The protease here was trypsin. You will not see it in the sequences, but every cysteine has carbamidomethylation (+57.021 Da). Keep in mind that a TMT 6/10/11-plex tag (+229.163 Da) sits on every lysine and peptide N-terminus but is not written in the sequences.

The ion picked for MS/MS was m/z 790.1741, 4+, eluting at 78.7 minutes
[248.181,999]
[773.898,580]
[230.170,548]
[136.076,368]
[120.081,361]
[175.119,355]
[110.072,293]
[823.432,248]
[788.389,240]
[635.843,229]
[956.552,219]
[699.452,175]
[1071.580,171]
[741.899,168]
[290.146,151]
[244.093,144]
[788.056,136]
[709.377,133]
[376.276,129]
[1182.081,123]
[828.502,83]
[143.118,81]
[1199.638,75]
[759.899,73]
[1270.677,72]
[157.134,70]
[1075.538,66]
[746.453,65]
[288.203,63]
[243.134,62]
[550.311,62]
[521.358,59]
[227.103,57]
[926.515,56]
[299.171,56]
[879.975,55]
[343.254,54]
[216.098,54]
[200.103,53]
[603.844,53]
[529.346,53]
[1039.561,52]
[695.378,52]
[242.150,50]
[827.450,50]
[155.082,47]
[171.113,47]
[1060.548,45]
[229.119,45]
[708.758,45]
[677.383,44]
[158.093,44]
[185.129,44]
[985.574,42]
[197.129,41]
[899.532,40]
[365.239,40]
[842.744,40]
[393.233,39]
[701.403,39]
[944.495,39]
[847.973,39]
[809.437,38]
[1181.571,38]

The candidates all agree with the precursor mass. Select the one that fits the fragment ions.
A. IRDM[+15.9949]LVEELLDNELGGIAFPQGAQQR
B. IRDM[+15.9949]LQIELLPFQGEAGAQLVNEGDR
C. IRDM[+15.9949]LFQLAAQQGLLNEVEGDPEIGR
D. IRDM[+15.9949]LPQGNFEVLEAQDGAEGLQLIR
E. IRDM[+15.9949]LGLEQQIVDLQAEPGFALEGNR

It's D: IRDM[+15.9949]LPQGNFEVLEAQDGAEGLQLIR. Matching b and y ions: 2 for A, 3 for B, 2 for C, 18 for D and 2 for E.

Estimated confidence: very high
Identified fragments:
* 120.081 = Imm-F
* 158.093 = y1-NH3
* 175.119 = y1
* 230.170 = cleaved tag
* 244.093 = internal DGA
* 288.203 = y2
* 299.171 = internal GLQ
* 343.254 = b1
* 529.346 = y4
* 550.311 = b7++
* 635.843 = b9++
* 699.452 = y6
* 709.377 = b10++
* 773.898 = b11++
* 823.432 = b12++
* 828.502 = y7
* 879.975 = b13++
* 899.532 = y8
* 944.495 = b14++
* 956.552 = y9
* 1071.580 = y10
* 1199.638 = y11
* 1270.677 = b9